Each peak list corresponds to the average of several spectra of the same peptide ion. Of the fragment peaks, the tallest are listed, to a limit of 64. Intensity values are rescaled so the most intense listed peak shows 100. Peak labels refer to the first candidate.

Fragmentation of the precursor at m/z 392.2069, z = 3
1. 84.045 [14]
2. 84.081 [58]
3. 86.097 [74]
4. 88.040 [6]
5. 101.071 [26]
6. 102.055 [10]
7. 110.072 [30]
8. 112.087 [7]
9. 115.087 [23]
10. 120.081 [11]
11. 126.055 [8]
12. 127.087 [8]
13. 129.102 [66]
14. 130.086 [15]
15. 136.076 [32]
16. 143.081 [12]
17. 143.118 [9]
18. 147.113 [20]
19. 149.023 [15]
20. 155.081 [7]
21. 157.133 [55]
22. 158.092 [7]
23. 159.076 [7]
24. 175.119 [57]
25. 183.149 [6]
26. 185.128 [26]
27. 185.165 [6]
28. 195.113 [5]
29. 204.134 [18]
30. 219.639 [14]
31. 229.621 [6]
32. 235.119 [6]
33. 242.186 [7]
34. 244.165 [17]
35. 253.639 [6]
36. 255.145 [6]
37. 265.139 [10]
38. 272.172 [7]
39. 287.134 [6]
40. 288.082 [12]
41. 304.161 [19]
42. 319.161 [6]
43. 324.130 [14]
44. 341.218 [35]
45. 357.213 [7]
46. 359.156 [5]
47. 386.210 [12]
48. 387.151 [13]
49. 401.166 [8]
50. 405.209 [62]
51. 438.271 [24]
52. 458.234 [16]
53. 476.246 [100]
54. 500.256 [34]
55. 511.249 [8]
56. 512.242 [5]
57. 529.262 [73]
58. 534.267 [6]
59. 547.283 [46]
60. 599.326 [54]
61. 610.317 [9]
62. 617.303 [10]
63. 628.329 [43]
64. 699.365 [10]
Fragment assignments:
mz,ion
84.045,Imm-E-18
84.081,Imm-K-17
86.097,Imm-L/I
88.040,Imm-D
102.055,Imm-E
112.087,Imm-R-17
115.087,int(AA-28)
143.081,int(AA)
158.092,y1-17
175.119,y1
229.621,y4-18(2+)
242.186,b2
287.134,y2-17
288.082,int(N(+0.98)GD)
304.161,y2
357.213,b3
387.151,int(N(+0.98)GDV)
401.166,int(LN(+0.98)GD)
405.209,y3
458.234,y4-18
476.246,y4
511.249,b5-18
529.262,b5
547.283,y5
610.317,b6-18
628.329,b6
699.365,b7
Best candidate: KLN(+0.98)GDVAATER (99%)
Monoisotopic mass: 1173.5990 Da | Explained intensity: 53% | Taxon: Escherichia coli | Stretches of unproven order: K1-L2, G4-D5

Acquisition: organism=Escherichia coli. MS2 fragmentation method: HCD.